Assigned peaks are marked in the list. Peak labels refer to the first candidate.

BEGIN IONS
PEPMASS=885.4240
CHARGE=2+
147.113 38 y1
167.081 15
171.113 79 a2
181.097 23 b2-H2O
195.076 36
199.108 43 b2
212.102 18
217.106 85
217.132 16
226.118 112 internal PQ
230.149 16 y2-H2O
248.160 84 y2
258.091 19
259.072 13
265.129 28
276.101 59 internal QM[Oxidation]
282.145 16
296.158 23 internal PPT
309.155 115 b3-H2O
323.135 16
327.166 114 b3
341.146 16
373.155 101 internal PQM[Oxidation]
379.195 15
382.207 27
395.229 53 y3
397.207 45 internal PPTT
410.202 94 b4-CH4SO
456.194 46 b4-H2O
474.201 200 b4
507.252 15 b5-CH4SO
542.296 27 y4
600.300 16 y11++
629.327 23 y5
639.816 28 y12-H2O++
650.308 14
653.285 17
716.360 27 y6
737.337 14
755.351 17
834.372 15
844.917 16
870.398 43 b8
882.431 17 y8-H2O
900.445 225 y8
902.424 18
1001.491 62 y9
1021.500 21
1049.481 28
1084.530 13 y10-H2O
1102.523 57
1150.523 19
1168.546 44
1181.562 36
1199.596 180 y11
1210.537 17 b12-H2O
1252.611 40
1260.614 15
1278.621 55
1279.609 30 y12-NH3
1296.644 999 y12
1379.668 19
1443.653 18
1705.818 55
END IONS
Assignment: TPQM[Oxidation]PPTTPSSSFFTK, probability 0.99
Elemental formula: C79H120N18O26S | Monoisotopic mass: 1768.8342 Da | Precursor mass error: -0.4 ppm | Share of listed intensity explained: 78% | Bonds covered: 12 of 15 | Protein: Gamma-interferon-inducible protein 16 (IFI16, Q16666) | Taxon: Homo sapiens

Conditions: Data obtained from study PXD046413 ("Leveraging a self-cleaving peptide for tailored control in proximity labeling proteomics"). Material from Homo sapiens was analysed. Protein cleavage by trypsin. Acquired on Q Exactive HF. Note that fragments of known charge are reported as if singly charged.